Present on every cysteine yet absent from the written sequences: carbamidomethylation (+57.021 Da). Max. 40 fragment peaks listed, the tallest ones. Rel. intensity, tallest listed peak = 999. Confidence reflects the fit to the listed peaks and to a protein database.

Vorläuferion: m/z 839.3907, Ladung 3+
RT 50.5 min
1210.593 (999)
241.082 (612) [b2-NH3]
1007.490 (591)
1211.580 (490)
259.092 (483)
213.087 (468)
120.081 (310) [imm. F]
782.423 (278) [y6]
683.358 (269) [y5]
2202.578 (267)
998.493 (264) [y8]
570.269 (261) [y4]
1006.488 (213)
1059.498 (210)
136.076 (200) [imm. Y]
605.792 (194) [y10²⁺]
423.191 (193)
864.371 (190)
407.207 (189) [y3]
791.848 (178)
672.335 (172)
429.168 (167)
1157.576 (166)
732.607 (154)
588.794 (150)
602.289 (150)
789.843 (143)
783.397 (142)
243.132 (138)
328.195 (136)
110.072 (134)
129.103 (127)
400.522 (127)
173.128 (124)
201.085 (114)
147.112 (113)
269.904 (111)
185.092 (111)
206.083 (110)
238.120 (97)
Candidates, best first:
1. QEEFESIEEALPDTDVLYMTR via the M+1 peak (confidence 0.90)
Formula: C109H167N25O41S | Matched intensity: 27% | Protein: Multifunctional protein CAD (CAD, P27708) | Protein positions: 2126-2146 | Species: Homo sapiens

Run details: The sample originates from Homo sapiens. Enzyme used for proteolysis: trypsin. Method used for fragmentation: HCD.